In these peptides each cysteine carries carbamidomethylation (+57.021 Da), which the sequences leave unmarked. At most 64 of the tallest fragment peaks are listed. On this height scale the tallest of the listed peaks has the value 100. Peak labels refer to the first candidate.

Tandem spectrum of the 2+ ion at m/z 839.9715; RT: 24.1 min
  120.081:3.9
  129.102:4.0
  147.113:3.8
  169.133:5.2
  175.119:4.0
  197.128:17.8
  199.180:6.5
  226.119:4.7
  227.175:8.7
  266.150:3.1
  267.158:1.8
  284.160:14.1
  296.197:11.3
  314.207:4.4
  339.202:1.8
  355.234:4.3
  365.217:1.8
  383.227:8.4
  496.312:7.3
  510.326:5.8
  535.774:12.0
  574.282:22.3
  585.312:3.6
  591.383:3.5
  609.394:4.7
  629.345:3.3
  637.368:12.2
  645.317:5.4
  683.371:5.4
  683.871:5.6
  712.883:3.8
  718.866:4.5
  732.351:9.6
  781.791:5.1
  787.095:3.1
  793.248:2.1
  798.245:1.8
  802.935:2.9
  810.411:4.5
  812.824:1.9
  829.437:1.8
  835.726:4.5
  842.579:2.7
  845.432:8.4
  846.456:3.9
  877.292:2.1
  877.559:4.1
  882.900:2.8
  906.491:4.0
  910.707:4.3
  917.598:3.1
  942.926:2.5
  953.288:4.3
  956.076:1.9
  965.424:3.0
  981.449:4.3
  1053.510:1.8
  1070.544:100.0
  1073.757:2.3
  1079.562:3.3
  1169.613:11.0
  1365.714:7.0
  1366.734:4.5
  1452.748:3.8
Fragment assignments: {"y1 +K": 147.113, "y5": 574.282, "y6 +A": 645.317, "y7 +S": 732.351, "y8 +I": 845.432, "y10 +PQ": 1070.544, "y10++": 535.774, "y11 +V": 1169.613, "y11++": 585.312, "y13++ +PV": 683.371, "b2 +LL": 227.175, "b3 +S": 314.207, "b5 +PV": 510.326, "b6 +V": 609.394, "y1-H2O": 129.102, "y10-NH3": 1053.510, "b3-H2O": 296.197, "b6-H2O": 591.383, "a2": 199.180, "int PV-CO": 169.133, "int PV": 197.128, "int PQ": 226.119, "int SPV-H2O": 266.150, "int SPV": 284.160, "int PQI": 339.202, "int SPVV": 383.227, "y13++ 13C": 683.871}
Best candidate: LLSPVVPQISAPQSN[Deamidated]K [0.60] / LLSPVVPQISAPQ[Deamidated]SNK [0.40]
Protein's organism: Homo sapiens | Measured neutral mass: 1677.928 Da

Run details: Organism: Homo sapiens. Experimental condition: run type: fraction series; strain: HEK293; material: cells; fraction: 22. Cleaved with trypsin. MS/MS fragmentation: HCD.